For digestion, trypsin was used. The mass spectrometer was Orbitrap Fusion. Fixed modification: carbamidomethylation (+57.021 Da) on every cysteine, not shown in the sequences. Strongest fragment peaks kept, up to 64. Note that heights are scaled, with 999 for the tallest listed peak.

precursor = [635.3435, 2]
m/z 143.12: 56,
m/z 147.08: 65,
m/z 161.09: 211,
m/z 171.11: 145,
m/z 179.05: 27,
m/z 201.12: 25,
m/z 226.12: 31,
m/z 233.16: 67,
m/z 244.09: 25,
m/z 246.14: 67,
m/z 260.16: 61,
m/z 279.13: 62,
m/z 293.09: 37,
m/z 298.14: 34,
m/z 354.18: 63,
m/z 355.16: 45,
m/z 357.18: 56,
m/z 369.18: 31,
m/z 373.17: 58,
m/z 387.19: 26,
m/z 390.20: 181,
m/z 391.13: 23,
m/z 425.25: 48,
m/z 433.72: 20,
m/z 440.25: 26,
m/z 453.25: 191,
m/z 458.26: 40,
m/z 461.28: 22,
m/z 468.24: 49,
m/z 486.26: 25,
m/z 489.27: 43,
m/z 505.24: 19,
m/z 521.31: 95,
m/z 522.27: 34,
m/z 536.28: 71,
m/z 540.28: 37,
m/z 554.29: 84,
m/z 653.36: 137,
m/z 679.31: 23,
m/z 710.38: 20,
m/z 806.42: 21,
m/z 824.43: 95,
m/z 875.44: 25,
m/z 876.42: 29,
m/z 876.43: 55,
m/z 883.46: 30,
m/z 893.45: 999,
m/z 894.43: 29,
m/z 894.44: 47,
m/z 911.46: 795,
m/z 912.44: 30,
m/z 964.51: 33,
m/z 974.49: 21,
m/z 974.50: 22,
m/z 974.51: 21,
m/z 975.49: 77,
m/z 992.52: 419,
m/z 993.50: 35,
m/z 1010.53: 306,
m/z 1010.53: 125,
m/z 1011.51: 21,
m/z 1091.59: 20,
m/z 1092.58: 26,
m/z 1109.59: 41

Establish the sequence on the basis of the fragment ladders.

Precursor m/z 635.3435, charge 2+, neutral mass 1268.672 Da.

We read the b series from the N-terminus, starting from a proton (1.007):
b ion 226.12: +225.11 = a gap, perhaps P + Q
b ion 354.18: +128.06 = a gap, perhaps Q, or A + G
b ion 453.25: +99.07 = V
b ion 554.29: +101.04 = T
b ion 653.36: +99.07 = V
b ion 710.38: +57.02 = G
b ion 824.43: +114.05 = N
b ion 911.46: +87.03 = S
b ion 1010.53: +99.07 = V
b ion 1109.59: +99.06 = V
Gap between the last b ion and the whole peptide (MH+, less water): 142.08 = tentatively A + A

These steps get as far as [gap 225.11][gap 128.06]VTVGNSVV[gap 142.08], leaving the gaps open.

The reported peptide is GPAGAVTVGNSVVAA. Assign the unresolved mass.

The gap of 225.11 is GPA, calculated 225.111.
The gap of 128.06 is GA, calculated 128.059.
The gap of 142.08 is AA, calculated 142.074.
The peptide's calculated mass is 1268.672 Da.

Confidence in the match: high
Fragment matches:
b11-H2O: 893.45
b11: 911.46
b12-H2O: 992.52
b12: 1010.53
y2: 161.09
b6: 453.25
AV internal: 171.11
b8: 653.36
b10: 824.43
b7: 554.29
b7-H2O: 536.28
b5: 354.18
y3: 260.16
AV-CO internal: 143.12
a6: 425.25
b13: 1109.59
b12-NH3: 993.50
b3: 226.12
a11: 883.46
b11-NH3: 894.43
VT internal: 201.12
b10-H2O: 806.42
b9: 710.38